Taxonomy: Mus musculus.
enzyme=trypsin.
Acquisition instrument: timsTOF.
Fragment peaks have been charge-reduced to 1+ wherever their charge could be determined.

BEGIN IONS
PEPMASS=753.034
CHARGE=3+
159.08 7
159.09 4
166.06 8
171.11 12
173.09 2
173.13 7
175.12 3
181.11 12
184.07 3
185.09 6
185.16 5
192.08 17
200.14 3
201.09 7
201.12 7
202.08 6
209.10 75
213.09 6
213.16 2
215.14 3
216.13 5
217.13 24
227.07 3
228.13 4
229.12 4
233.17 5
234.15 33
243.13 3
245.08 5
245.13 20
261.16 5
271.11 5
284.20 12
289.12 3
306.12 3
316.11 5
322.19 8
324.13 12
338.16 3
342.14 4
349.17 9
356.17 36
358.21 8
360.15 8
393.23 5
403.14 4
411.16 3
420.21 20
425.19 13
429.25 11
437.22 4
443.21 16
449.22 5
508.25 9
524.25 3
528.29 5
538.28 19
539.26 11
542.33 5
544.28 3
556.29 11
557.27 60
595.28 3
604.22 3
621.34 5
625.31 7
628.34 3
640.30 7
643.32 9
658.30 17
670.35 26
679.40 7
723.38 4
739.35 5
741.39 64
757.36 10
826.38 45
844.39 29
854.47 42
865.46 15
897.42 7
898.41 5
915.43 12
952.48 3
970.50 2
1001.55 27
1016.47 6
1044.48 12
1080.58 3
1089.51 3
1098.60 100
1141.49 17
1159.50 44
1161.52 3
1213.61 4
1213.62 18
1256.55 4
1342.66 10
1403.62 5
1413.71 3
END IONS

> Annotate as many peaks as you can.
234.15	y2 +SK
349.17	y3 +D
420.21	y4 +A
557.27	y5 +H
670.35	y6 +I
741.39	y7 +A
854.47	y8 +I
1001.55	y9 +F
1098.60	y10 +P
1213.62	y11 +D
1342.66	y12 +E
1413.71	y13 +A
209.10	b2 +AH
356.17	b3 +F
443.21	b4 +S
556.29	b5 +I
643.32	b6 +S
757.36	b7 +N
844.39	b8 +S
915.43	b9 +A
1044.48	b10 +E
1159.50	b11 +D
1256.55	b12 +P
1403.62	b13 +F
216.13	y2-H2O
723.38	y7-H2O
1080.58	y10-H2O
338.16	b3-H2O
425.19	b4-H2O
538.28	b5-H2O
625.31	b6-H2O
739.35	b7-H2O
826.38	b8-H2O
897.42	b9-H2O
898.41	b9-NH3
449.22	b9-H2O++
1141.49	b11-H2O
181.11	a2
528.29	a5
159.08	SA internal
173.09	AE-CO internal
173.13	SI-CO internal
184.07	SN-H2O internal
185.09	DP-CO internal
201.09	AE internal
201.12	SI internal
202.08	SN internal
213.09	DP internal
217.13	PF-CO internal
227.07	ED-H2O internal
233.17	FI-CO internal
245.08	ED internal
245.13	PF internal
261.16	FI internal
271.11	SNS-H2O internal
289.12	SNS internal
316.11	AED internal
322.19	AIH internal
324.13	HAD internal
358.21	PFI internal
360.15	DPF internal
393.23	AIHA internal
403.14	SAED internal
411.16	HADS internal
429.25	PFIA internal
437.22	IHAD internal
542.33	PFIAI internal
679.40	PFIAIH internal

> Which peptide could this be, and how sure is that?
AHFSISNSAEDPFIAIHADSK
Match probability: 99%

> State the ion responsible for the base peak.
Peak m/z 1098.60 -> y10: the last 10 residues (PFIAIHADSK), charge 1+.